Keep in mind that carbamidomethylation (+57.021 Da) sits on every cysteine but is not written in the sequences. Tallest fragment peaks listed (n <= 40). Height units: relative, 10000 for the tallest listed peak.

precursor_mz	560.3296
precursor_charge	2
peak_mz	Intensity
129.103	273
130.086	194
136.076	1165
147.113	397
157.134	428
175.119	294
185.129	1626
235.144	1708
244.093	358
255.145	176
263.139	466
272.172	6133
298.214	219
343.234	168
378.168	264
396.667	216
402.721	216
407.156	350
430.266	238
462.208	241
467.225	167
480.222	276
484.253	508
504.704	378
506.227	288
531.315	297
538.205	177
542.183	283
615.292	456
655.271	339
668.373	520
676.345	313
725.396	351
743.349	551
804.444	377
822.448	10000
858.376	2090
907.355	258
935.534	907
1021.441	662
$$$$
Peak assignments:
- y1 +K, 147.113
- y3 +PV, 343.234
- y4 +S, 430.266
- y5 +T, 531.315
- y6 +H, 668.373
- y7 +G, 725.396
- y8 +P, 822.448
- y9 +I, 935.534
- b2 +LA, 185.129
- b3 +I, 298.214
- y1-H2O, 129.103
- y1-NH3, 130.086
- y8-H2O, 804.444
- y8-H2O 2+, 402.721
- a2, 157.134
- internal PGHTS, 480.222
Proposed sequence: LAIPGHTSPVK
P(correct): 99%
Runners-up: n/a
Formula: C51H86N14O14; Error: -0.1 ppm; Explained intensity: 48%; Precursor neutral mass: 1118.645 Da; Order not shown by the fragments: L1-A2, P9-V10

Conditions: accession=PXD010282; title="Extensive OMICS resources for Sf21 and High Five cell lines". The study's record names Spodoptera frugiperda and Trichoplusia ni. Experimental condition: strain: High Five; material: cells; extract: tryptic peptides, high pH reversed-phase prefractionated; method: MaxQuant Andromeda peak list, HCD FTMS. Proteolysis was carried out with trypsin. The software merged each recognised isotope cluster into one peak at charge 1.